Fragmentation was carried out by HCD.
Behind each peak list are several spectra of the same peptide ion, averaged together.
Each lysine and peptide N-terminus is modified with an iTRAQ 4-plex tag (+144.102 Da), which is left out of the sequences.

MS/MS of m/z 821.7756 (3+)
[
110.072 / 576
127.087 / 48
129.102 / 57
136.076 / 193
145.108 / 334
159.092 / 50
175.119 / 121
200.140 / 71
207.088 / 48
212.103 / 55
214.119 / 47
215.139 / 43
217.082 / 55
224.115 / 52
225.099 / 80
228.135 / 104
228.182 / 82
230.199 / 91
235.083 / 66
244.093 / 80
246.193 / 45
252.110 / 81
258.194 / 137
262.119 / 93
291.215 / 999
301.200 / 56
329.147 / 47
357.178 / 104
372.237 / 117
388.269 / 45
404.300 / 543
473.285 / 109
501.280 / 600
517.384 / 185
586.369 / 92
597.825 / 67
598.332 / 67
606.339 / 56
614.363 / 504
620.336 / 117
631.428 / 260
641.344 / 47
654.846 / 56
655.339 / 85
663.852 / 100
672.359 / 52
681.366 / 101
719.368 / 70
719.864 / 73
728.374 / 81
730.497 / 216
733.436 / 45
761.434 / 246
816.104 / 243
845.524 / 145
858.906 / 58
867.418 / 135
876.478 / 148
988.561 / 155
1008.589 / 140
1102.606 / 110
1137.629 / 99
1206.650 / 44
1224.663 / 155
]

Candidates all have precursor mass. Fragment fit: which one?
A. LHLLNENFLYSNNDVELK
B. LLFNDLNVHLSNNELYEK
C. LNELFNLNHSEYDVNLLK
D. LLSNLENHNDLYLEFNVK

C - LNELFNLNHSEYDVNLLK.

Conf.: high
Peak identities: imm(H) 110.072, imm(Y) 136.076, cleaved tag 145.108, NL-CO internal 200.140, HS-H2O internal 207.088, VN internal 214.119, SE internal 217.082, NH-CO internal 224.115, HS internal 225.099, NL internal 228.135, a1+ 230.199, NE internal 244.093, NH internal 252.110, b1+ 258.194, FN internal 262.119, y1+ 291.215, DVN internal 329.147, NEL internal 357.178, b2+ 372.237, y2+ 404.300, a3+ 473.285, b3+ 501.280, y3+ 517.384, a4+ 586.369, b4+ 614.363, b9++ 620.336, y4+ 631.428, b10-H2O++ 654.846, b10-NH3++ 655.339, b10++ 663.852, y10-H2O++ 672.359, y10++ 681.366, b11-H2O++ 719.368, b11-NH3++ 719.864, b11++ 728.374, y5+ 730.497, a5+ 733.436, b5+ 761.434, precursor-NH3+++ 816.104, y6+ 845.524, b13-NH3++ 858.906, b13++ 867.418, b7+ 988.561, y7+ 1008.589, b8+ 1102.606, y8+ 1137.629, y9-H2O+ 1206.650, y9+ 1224.663